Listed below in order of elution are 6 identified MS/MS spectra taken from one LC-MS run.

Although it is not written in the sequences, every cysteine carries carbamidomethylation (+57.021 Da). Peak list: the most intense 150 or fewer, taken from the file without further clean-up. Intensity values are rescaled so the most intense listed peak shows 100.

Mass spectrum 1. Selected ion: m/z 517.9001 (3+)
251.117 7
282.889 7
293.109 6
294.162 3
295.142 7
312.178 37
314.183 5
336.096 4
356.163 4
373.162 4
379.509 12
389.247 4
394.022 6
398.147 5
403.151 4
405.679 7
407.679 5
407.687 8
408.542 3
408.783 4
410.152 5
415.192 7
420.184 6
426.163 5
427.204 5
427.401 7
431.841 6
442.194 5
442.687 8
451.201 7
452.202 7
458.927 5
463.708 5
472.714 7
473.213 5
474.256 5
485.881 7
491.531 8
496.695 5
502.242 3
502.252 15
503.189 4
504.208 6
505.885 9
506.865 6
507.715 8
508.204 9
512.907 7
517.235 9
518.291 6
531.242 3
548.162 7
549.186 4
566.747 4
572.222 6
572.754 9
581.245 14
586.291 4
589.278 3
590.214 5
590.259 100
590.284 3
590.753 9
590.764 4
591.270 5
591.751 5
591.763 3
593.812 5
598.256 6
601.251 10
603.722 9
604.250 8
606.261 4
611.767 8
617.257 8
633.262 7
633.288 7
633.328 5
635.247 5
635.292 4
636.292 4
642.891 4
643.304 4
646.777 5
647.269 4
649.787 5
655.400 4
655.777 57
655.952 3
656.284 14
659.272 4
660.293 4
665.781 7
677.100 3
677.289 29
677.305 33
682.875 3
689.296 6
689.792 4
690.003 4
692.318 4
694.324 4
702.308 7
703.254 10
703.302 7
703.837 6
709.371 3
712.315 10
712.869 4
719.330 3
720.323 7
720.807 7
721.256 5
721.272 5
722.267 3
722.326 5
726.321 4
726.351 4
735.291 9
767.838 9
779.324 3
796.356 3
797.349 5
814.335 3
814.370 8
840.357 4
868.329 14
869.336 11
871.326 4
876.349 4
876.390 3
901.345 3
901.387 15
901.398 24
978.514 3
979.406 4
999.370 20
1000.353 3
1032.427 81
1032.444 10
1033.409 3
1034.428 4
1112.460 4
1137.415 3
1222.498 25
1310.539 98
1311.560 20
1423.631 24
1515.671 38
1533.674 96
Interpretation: QLMFMSHSYDHR - 99%
Elemental formula: C67H98N20O19S2 | Calculated monoisotopic mass: 1550.6759 Da | Error: +1.7 ppm | Intensity explained: 45% | Neutral mass: 1550.678 Da
Peak identities:
y4 590.259
y10 1310.539
y8 1032.427
y10++ 655.777
y2 312.178
y5 677.305
b10-H2O 1222.498
y11 1423.631
y7 901.387
b4-H2O 502.252
y9-H2O++ 581.245
y10++ M+1 656.284
y11++ 712.315
y8-NH3++ 508.204
y6++ 407.687
y6 814.370
y7-NH3++ 442.687
y8-H2O++ 507.715
b10-H2O++ 611.767
b5-H2O 633.288
b6-H2O 720.323
y11-H2O++ 703.302
b8-H2O++ 472.714
y7++ 451.201
b11++ 689.296
y6-NH3 797.349
b8-H2O++ M+1 473.213
y10-H2O++ 646.777
y3 427.204
y7-H2O++ 442.194
b3-NH3 356.163
internal-HSYD 503.189
y10-NH3++ 647.269
b11++ M+1 689.792
y6-H2O 796.356

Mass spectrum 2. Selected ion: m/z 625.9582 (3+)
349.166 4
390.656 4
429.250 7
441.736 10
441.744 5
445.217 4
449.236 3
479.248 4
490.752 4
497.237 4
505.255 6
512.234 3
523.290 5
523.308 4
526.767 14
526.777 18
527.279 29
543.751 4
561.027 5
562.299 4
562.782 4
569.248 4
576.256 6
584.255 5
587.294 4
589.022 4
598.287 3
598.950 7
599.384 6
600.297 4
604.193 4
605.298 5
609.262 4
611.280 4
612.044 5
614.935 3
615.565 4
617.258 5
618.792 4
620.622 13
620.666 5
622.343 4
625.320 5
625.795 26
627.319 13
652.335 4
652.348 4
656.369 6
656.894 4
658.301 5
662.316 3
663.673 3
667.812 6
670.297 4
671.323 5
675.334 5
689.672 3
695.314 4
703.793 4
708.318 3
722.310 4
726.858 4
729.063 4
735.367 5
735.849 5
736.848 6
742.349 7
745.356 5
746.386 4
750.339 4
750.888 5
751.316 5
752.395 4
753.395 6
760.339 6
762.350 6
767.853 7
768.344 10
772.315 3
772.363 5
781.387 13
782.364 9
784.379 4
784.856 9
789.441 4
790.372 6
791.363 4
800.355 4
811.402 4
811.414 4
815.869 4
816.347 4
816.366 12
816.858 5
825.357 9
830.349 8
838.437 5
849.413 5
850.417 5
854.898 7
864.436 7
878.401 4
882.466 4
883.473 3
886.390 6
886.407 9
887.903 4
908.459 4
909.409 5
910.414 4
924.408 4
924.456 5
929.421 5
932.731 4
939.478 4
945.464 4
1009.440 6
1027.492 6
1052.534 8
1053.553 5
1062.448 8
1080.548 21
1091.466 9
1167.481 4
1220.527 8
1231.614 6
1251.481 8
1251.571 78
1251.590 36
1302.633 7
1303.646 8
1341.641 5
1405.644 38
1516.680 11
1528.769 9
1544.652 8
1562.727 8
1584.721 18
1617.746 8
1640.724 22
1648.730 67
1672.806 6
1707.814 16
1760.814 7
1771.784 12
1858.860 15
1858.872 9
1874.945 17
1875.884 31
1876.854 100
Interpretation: NLNEGKEYM[Oxidation]EEYGKR - 99%
Elemental formula: C79H122N22O29S | Calculated monoisotopic mass: 1874.8469 Da | Error: +3.1 ppm | Intensity explained: 17% | Neutral mass: 1874.853 Da
Peak identities:
y13 1648.730
y11 1405.644
y13-CH4SO 1584.721
y6 781.387
y12-H2O 1516.680
b7-NH3 768.344
y8 1091.466
y9 1220.527
y12++ 767.853
y8-CH4SO 1027.492
y12-CH4SO++ 735.849
y11-CH4SO 1341.641
y4 523.290
y13-NH3++ 816.347
y5 652.335
y13-H2O++ 815.869
y12+++ 512.234

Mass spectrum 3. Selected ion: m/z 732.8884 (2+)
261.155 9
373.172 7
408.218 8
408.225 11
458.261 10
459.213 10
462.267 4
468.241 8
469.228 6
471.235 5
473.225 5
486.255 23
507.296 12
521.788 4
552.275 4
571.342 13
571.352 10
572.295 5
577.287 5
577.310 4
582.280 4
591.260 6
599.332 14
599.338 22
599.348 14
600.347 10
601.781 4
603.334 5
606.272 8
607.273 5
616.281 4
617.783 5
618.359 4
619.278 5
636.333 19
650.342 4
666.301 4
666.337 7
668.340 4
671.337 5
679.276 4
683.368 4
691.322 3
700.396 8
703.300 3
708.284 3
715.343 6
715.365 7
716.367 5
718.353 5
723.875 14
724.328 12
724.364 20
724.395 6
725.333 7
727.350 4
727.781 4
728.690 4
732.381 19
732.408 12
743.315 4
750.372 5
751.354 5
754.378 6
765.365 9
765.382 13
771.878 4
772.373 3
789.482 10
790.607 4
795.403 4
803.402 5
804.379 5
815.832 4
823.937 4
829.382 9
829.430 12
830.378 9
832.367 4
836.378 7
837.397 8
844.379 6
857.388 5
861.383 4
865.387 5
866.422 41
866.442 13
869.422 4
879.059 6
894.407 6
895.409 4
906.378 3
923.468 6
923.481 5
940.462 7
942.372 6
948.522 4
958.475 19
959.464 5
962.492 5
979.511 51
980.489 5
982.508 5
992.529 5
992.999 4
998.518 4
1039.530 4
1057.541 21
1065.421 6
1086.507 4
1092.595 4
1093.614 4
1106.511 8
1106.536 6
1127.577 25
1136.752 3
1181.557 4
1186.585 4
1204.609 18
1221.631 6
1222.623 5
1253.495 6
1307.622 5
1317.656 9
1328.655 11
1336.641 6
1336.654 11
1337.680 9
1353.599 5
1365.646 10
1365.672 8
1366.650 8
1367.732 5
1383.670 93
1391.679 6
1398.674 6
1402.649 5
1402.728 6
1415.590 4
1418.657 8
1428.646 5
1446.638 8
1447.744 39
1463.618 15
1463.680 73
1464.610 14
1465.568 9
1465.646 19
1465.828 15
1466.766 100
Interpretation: KDEILTEEVFNK - 99%
Elemental formula: C65H105N15O23 | Calculated monoisotopic mass: 1463.7508 Da | Error: +7.8 ppm | Intensity explained: 29% | Neutral mass: 1463.762 Da
Peak identities:
y8 979.511
y7 866.422
b4 486.255
b5 599.338
b9 1057.541
prec-NH3++ 724.364
y5 636.333
b8 958.475
b10 1204.609
prec-H2O++ 723.875
y6 765.382
a5 571.342
y4 507.296
b7 829.430
y11 1336.654
y3 408.225
b5 M+1 600.347
a4 458.261
y2 261.155
b6 700.396
b4-H2O 468.241
b3 373.172
b8-H2O 940.462
y10 1221.631
b4-NH3 469.228
y8-NH3 962.492
internal-LTEE 473.225
b8-NH3++ 471.235
y9 1092.595
b6-NH3 683.368
b10-H2O 1186.585
b9-H2O 1039.530

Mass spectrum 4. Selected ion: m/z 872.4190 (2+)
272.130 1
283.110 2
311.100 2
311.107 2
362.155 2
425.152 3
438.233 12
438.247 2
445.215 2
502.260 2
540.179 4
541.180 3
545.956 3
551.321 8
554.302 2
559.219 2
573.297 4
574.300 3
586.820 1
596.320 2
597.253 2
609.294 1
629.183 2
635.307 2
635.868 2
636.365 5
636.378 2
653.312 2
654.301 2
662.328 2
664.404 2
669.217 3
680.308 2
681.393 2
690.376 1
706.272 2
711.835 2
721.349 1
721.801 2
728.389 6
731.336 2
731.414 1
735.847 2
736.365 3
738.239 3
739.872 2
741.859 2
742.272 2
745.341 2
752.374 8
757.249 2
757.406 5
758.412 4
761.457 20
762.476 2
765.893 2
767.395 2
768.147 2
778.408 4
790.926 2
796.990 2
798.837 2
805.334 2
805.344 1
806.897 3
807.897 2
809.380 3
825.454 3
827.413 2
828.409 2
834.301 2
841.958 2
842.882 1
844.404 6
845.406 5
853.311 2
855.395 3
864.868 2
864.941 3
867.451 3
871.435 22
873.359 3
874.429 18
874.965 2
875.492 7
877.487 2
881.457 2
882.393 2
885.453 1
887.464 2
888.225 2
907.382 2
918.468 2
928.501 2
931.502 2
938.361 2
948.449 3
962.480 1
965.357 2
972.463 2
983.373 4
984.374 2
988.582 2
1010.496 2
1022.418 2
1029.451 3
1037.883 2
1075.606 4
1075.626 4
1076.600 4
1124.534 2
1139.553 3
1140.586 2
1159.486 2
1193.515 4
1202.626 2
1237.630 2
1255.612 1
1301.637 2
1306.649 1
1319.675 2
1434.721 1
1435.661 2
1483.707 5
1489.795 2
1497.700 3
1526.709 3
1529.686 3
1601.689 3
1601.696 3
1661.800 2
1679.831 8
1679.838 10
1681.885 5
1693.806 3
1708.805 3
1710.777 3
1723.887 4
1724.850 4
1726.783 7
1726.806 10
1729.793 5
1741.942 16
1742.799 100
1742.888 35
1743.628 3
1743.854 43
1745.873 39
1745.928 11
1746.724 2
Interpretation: M[Oxidation]YNDESLNPILYQK - 90%
Elemental formula: C77H118N18O26S | Calculated monoisotopic mass: 1742.8185 Da | Error: +2.8 ppm | Intensity explained: 13% | Neutral mass: 1742.823 Da
Peak identities:
y6 761.457
y3 438.233
y4 551.321
y7 875.492
b10 1193.515
y9 1075.606
y9 M+1 1076.600
b4 540.179
b8 983.373
b6-H2O 738.239
b3 425.152
b5 669.217
b8 M+1 984.374
y11 1319.675
y8 988.582
a2 283.110
b2 311.107
y5 664.404
b7-CH4SO 805.334
b8-H2O 965.357
y7++ 438.247

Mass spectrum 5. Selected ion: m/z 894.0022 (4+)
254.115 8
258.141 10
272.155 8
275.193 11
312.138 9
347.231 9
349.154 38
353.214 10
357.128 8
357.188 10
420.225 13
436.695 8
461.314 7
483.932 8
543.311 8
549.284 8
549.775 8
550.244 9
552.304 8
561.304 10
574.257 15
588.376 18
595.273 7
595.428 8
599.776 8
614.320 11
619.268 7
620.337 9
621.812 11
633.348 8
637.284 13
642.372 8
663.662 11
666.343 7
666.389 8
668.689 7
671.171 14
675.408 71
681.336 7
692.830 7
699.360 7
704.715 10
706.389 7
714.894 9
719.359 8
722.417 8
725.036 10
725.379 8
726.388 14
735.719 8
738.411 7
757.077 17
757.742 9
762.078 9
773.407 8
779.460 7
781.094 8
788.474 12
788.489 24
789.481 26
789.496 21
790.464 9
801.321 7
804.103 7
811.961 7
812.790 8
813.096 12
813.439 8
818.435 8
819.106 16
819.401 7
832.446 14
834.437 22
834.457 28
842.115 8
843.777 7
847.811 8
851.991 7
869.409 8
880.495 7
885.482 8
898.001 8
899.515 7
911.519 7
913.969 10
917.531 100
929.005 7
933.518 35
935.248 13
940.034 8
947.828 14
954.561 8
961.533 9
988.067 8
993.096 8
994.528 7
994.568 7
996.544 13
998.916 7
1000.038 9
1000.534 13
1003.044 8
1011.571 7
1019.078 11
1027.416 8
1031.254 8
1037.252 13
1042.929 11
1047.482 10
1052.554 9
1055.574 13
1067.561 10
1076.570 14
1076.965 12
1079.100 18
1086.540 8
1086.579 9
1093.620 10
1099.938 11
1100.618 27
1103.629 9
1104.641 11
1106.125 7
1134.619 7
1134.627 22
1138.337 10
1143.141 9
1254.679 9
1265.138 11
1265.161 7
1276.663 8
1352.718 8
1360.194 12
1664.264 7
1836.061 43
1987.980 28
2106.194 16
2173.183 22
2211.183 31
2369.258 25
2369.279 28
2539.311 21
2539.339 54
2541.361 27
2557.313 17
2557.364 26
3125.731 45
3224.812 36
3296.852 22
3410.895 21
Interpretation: YNAVIEEVEKLTAEGRPVLVGTTSVEISQLLSK - 99%
Elemental formula: C158H266N40O53 | Calculated monoisotopic mass: 3571.9349 Da | Error: +12.5 ppm | Intensity explained: 32% | Neutral mass: 3571.980 Da
Peak identities:
y8 917.531
y6 675.408
b24-H2O 2539.339
y29 3125.731
b3 349.154
y30 3224.812
b20 2211.183
b22 2369.279
b24 2557.364
y7 788.489
b21++ 1134.627
y7 M+1 789.496
y5 588.376
b18++ M+1 1000.534
y10 M+1 1104.641
b9 1047.482
b5 561.304
b19+++ 704.715
y3 347.231
b18++ 1000.038
y10 1103.629
y22++ 1143.141
y14-H2O++ 722.417
y10-H2O++ 543.311
b20++ 1106.125
b7 819.401
y8-H2O 899.515

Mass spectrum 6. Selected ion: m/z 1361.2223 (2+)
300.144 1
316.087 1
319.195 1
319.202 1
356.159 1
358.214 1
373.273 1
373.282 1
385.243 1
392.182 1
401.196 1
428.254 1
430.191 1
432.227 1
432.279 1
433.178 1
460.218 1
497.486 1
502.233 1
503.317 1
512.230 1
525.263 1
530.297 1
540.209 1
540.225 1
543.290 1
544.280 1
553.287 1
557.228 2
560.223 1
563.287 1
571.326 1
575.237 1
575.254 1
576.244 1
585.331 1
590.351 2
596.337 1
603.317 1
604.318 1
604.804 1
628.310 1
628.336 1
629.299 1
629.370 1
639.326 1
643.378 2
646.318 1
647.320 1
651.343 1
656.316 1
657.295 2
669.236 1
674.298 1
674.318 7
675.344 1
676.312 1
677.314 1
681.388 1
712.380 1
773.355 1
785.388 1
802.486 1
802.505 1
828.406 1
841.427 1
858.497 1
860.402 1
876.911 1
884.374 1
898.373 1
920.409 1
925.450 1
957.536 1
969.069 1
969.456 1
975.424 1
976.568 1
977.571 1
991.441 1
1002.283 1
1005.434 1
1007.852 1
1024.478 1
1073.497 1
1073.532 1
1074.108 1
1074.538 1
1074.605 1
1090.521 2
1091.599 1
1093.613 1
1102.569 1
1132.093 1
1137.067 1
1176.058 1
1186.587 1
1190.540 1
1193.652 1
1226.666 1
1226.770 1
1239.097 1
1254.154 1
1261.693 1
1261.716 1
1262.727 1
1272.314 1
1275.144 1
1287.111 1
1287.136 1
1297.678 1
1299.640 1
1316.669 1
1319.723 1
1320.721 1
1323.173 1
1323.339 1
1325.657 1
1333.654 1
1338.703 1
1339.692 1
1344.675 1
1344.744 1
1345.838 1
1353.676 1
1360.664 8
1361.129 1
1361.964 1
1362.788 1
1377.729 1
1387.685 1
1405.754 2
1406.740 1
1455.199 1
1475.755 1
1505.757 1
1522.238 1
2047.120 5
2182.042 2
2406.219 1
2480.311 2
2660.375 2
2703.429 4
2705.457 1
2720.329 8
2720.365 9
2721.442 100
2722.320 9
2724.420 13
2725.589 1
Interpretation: QLMSDVPYGVLLSGGLDSSVISAITAK - 90%
Elemental formula: C120H201N29O40S | Calculated monoisotopic mass: 2720.4306 Da | Error: -0.2 ppm | Intensity explained: 53% | Neutral mass: 2720.430 Da
Peak identities:
prec 2721.442
b6 674.318
y15 1405.754
b10 1090.521
b6-NH3 657.295
y6 590.351
b5-H2O 557.228
y25 2480.311
y5 503.317
y22++ 1074.108
y11 1091.599
b6-H2O 656.316
y10 M+1 977.571
y10 976.568
b5 575.254
b4 460.218
b10-NH3 1073.497
b12 1316.669
y4 432.279
y3 319.195
y14-NH3++ 651.343
b9 991.441
y13 1261.693
b12-NH3 1299.640
y8 802.505
b11-NH3 1186.587
a4 432.227
y22++ M+1 1074.605
b3-NH3 356.159
a6 646.318

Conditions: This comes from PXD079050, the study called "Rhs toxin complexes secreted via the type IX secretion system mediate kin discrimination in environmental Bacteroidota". Material from Chryseobacterium nematophagum was analysed. Sample details: material: culture supernatant (secreted proteins); time: overnight culture; extract: TCA precipitation. Protein cleavage by trypsin. Instrument of acquisition: timsTOF HT.